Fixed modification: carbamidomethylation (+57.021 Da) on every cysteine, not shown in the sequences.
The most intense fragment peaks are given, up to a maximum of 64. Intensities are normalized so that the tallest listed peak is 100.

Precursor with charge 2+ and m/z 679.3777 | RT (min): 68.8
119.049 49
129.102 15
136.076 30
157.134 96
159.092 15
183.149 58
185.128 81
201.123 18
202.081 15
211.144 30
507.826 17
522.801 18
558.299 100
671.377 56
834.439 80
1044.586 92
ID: ALEPLYLGTQPR (confidence 90%)
Modified residues: none
Elemental formula: C62H100N16O18
Calculated mass: 1356.7402 Da
Mass error: +0.5 ppm
Bond coverage: 5 of 11
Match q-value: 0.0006
Measured neutral mass: 1356.741 Da
What each peak is: 136.076 (immonium Y), 157.134 (a_2), 183.149 (internal PL-CO), 185.128 (b_2), 211.144 (internal PL), 522.801 (y_9 2+), 558.299 (y_5), 671.377 (y_6), 834.439 (y_7), 1044.586 (y_9)

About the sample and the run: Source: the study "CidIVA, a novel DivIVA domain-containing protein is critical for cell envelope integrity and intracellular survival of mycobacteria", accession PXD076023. Conditions of this sample: organism: Mycobacterium smegmatis; material: cell lysate immunoprecipitate; treatment: anti-FLAG pull-down; time: 12 h growth. Protease: trypsin. For these measurements the instrument was orbitrap and fragmentation was done by HCD.